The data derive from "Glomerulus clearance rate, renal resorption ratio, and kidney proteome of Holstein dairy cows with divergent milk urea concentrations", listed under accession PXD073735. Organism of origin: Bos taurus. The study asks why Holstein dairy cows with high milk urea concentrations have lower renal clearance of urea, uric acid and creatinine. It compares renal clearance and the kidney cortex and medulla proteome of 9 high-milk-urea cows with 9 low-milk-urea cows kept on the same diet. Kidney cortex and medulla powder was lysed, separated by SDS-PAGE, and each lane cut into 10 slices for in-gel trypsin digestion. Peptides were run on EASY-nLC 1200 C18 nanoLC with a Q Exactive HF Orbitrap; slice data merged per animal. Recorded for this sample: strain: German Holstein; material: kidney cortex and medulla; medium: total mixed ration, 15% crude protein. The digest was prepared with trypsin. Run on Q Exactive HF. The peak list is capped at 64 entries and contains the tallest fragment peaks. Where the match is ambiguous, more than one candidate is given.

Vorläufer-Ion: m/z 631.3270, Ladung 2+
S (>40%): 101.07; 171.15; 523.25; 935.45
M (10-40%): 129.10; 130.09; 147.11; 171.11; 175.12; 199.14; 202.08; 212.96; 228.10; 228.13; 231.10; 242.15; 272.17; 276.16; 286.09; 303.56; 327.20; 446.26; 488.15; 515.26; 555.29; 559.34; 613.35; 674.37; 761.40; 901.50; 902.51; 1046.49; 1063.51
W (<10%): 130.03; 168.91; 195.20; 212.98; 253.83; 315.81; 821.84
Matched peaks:
y1 147.11
y2 276.16
y4 446.26
y5 559.34
y6 674.37
y7 761.40
y8 935.45
y9 1063.51
b2 199.14
b3 327.20
y1-H2O 129.10
y1-NH3 130.09
y9-NH3 1046.49
y9-H2O 2+ 523.25
a2 171.15
internal LG 171.11
internal VQ 228.13
imm(Q) 101.07
ID: VVQC[Propionamide]SDLGLEK (99%)
PTMs: propionamide on C4; Calculated mass: 1260.6384 Da; Share of listed intensity explained: 64%; Organism: Bos taurus; Stretches of unproven order: G8-L9